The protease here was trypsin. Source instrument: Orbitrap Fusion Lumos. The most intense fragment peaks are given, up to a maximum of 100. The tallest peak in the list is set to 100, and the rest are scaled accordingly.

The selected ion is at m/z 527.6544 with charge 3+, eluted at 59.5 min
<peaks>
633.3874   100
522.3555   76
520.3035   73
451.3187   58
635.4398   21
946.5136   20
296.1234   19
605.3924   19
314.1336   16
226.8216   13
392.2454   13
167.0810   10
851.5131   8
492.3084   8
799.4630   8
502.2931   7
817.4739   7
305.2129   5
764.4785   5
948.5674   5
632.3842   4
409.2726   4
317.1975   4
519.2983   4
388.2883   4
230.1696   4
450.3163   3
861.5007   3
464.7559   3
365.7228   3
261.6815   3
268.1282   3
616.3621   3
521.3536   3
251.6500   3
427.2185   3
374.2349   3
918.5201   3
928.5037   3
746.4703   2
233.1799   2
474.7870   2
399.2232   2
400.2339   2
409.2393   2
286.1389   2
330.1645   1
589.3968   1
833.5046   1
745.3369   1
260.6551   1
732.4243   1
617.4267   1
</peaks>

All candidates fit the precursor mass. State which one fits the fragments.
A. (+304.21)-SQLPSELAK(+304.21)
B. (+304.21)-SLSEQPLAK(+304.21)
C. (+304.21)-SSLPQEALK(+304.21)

Candidate A. b and y ion matches: 13 for A, 6 for B and 6 for C.

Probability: 99%
Peak labels: 451.32 = y1+, 522.36 = y2+, 261.68 = y2++, 635.44 = y3+, 764.48 = y4+, 851.51 = y5+, 948.57 = y6+, 474.79 = y6++, 392.25 = b1+, 520.30 = b2+, 633.39 = b3+, 817.47 = b5+, 946.51 = b6+, 617.43 = y3-H2O+, 746.47 = y4-H2O+, 374.23 = y4-NH3++, 833.50 = y5-H2O+, 502.29 = b2-H2O+, 616.36 = b3-NH3+, 799.46 = b5-H2O+, 928.50 = b6-H2O+, 492.31 = a2+, 605.39 = a3+, 918.52 = a6+, 296.12 = PSE-H2O internal, 314.13 = PSE internal, 330.16 = SEL internal, 427.22 = LPSE internal, 305.21 = tag ion